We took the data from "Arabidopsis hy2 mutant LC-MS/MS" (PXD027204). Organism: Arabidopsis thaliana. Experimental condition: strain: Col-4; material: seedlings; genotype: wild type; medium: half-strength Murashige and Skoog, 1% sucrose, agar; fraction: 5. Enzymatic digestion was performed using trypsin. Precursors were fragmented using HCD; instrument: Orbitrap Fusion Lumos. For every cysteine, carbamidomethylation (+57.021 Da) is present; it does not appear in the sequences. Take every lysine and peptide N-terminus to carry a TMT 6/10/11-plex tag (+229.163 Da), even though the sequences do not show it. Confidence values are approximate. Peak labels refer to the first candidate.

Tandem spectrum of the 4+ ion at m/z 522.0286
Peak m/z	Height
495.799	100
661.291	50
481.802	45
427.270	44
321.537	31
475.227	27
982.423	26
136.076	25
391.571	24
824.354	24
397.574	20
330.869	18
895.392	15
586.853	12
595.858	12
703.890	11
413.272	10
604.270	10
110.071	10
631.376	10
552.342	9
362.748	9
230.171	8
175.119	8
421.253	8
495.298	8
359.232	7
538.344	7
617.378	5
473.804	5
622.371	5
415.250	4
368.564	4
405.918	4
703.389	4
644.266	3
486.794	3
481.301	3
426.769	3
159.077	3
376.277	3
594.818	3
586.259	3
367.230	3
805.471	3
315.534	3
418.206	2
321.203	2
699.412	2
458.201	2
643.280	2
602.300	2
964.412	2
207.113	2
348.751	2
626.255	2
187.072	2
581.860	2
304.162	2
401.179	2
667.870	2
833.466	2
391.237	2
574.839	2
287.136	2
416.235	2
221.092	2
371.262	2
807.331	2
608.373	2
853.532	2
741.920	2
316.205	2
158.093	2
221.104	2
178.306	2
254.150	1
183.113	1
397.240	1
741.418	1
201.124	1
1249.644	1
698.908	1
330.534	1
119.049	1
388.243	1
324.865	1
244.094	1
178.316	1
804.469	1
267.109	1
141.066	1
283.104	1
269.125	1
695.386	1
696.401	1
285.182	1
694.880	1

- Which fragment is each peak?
  m/z 175.119: y1 +R
m/z 304.162: y2 +E
m/z 418.206: y3 +N
m/z 475.227: y4 +G
m/z 604.270: y5 +E
m/z 661.291: y6 +G
m/z 824.354: y7 +Y
m/z 895.392: y8 +A
m/z 982.423: y9 +S
m/z 367.230: b1 +H
m/z 362.748: b2²⁺ +K
m/z 853.532: b3 +E
m/z 427.270: b3²⁺
m/z 285.182: b3³⁺
m/z 495.799: b4²⁺ +H
m/z 330.869: b4³⁺
m/z 552.342: b5²⁺ +I
m/z 368.564: b5³⁺
m/z 595.858: b6²⁺ +S
m/z 397.574: b6³⁺
m/z 631.376: b7²⁺ +A
m/z 421.253: b7³⁺
m/z 741.418: b9²⁺ +YG
m/z 158.093: y1-NH3
m/z 287.136: y2-NH3
m/z 401.179: y3-NH3
m/z 458.201: y4-NH3
m/z 586.259: y5-H2O
m/z 643.280: y6-H2O
m/z 644.266: y6-NH3
m/z 807.331: y7-NH3
m/z 964.412: y9-H2O
m/z 486.794: b4-H2O²⁺
m/z 586.853: b6-H2O²⁺
m/z 622.371: b7-H2O²⁺
m/z 141.066: SA-H2O internal
m/z 159.077: SA internal
m/z 183.113: IS-H2O internal
m/z 187.072: GE internal
m/z 201.124: IS internal
m/z 221.092: YG internal
m/z 244.094: NE internal
m/z 267.109: EH internal
m/z 110.071: imm H
m/z 136.076: imm Y
m/z 230.171: tag ion
m/z 741.920: b9²⁺ iso1

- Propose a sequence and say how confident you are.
  HKEHISAYGEGNER [0.99]